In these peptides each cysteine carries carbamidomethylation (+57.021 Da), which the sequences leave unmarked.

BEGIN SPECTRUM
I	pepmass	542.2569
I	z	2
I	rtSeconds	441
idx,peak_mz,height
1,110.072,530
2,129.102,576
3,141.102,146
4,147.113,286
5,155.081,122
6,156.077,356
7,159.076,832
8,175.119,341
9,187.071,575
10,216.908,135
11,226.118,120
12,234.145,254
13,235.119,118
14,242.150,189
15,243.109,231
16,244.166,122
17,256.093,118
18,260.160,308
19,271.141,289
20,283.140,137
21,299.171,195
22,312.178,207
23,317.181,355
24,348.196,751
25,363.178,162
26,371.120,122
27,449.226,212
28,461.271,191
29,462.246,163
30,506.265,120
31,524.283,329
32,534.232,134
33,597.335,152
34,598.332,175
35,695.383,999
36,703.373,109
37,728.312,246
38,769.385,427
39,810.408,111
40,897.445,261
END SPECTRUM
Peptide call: DASDPHQVSK - very strong, 99%
PTMs: none
Calculated monoisotopic mass: 1082.4993 Da
Precursor mass error: -0.0 ppm
Explained intensity: 57%
Bond coverage: 7 of 9
Source protein: Aspartate--tRNA ligase, cytoplasmic (A0A0F7SGA7)
Residues whose order the peaks leave open: D1-A2, Q7-V8
Matched peaks:
110.072  H immonium
129.102  y1-H2O
147.113  y1
159.076  a2
187.071  b2
234.145  y2
235.119  internal PH
256.093  b3-H2O
348.196  y6^2
363.178  internal PHQ
371.120  b4-H2O
449.226  y8^2
461.271  y4
462.246  internal PHQV
598.332  y5
695.383  y6
810.408  y7
897.445  y8

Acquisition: The analysed material came from Phaffia rhodozyma. The sample: strain: CBS 6938; genotype: wild type; material: cells; time: 12 h culture; extract: K-ε-GG ubiquitin remnant peptide enrichment. Proteins were subjected to digestion with trypsin. MS2 spectra: HCD, acquired on Q Exactive HF-X.